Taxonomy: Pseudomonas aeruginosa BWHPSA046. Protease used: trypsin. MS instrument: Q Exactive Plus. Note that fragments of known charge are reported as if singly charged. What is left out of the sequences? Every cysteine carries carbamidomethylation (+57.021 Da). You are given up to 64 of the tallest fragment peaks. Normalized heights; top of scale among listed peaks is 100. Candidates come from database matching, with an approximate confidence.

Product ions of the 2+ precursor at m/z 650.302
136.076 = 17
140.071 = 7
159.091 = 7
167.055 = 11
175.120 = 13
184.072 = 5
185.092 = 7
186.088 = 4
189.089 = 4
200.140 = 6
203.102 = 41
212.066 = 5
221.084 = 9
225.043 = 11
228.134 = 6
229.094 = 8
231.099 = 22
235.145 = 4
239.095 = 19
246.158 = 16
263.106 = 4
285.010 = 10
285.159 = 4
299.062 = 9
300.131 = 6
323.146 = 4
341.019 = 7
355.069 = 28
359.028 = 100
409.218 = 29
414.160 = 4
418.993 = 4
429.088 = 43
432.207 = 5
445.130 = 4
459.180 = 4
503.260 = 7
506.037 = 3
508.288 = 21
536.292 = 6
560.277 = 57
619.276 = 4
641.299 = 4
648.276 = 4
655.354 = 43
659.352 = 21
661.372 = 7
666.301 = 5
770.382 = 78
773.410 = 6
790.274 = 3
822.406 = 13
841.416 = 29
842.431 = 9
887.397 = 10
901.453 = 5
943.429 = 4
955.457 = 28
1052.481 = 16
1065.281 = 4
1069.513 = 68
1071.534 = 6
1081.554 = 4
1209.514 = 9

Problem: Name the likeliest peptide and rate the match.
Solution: TENNADFVYAR (confidence 0.99)

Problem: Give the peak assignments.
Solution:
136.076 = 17 imm. Y
140.071 = 7 none
159.091 = 7 none
167.055 = 11 none
175.120 = 13 y1
184.072 = 5 none
185.092 = 7 none
186.088 = 4 int. NA
189.089 = 4 none
200.140 = 6 none
203.102 = 41 a2
212.066 = 5 none
221.084 = 9 none
225.043 = 11 none
228.134 = 6 none
229.094 = 8 int. NN
231.099 = 22 b2
235.145 = 4 none
239.095 = 19 none
246.158 = 16 y2
263.106 = 4 none
285.010 = 10 none
285.159 = 4 none
299.062 = 9 none
300.131 = 6 int. NNA
323.146 = 4 none
341.019 = 7 none
355.069 = 28 none
359.028 = 100 none
409.218 = 29 y3
414.160 = 4 none
418.993 = 4 none
429.088 = 43 none
432.207 = 5 none
445.130 = 4 none
459.180 = 4 b4
503.260 = 7 none
506.037 = 3 none
508.288 = 21 y4
536.292 = 6 none
560.277 = 57 none
619.276 = 4 none
641.299 = 4 precursor-H2O 2+
648.276 = 4 none
655.354 = 43 y5
659.352 = 21 none
661.372 = 7 none
666.301 = 5 none
770.382 = 78 y6
773.410 = 6 none
790.274 = 3 none
822.406 = 13 none
841.416 = 29 y7
842.431 = 9 none
887.397 = 10 none
901.453 = 5 none
943.429 = 4 none
955.457 = 28 y8
1052.481 = 16 y9-NH3
1065.281 = 4 none
1069.513 = 68 y9
1071.534 = 6 none
1081.554 = 4 none
1209.514 = 9 none